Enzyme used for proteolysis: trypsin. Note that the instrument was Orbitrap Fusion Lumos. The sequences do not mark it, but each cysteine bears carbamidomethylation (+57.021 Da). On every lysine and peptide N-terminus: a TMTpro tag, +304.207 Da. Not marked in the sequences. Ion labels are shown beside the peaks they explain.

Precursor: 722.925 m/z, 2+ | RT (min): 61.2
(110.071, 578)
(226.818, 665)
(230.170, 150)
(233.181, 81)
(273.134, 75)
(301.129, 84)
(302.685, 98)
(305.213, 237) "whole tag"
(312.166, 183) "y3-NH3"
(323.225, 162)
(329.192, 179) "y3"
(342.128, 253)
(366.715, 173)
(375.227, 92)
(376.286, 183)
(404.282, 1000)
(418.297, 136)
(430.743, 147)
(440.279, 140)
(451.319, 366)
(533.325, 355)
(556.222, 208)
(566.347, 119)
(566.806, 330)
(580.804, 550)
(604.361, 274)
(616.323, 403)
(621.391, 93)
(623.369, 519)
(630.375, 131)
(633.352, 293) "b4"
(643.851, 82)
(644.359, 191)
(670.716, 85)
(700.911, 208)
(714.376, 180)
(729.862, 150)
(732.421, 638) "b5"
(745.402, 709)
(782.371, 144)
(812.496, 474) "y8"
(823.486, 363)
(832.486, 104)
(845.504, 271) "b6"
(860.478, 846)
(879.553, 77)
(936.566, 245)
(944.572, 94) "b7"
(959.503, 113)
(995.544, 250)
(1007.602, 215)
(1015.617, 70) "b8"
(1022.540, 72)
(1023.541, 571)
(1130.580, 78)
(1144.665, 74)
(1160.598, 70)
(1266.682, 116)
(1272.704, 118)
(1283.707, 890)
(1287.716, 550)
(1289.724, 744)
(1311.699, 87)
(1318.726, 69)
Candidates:
1) GGVDVLVATPGR 0.90
PTMs: only the fixed ones
Formula: C57[13C]7H110N16[15N]2O19
Explained intensity: 14%
Order taken from the database: G1-D4, P10-R12
Another precursor seems to contribute: LDAQQYHALTVGDK (3+, m/z 723.07): y1 451.319, b2 533.325, y2 566.347, b3 604.361, y3 623.369, y5 823.486, b5 860.478, y6 936.566, y7 1007.602, b6 1023.541, y8 1144.665, b7 1160.598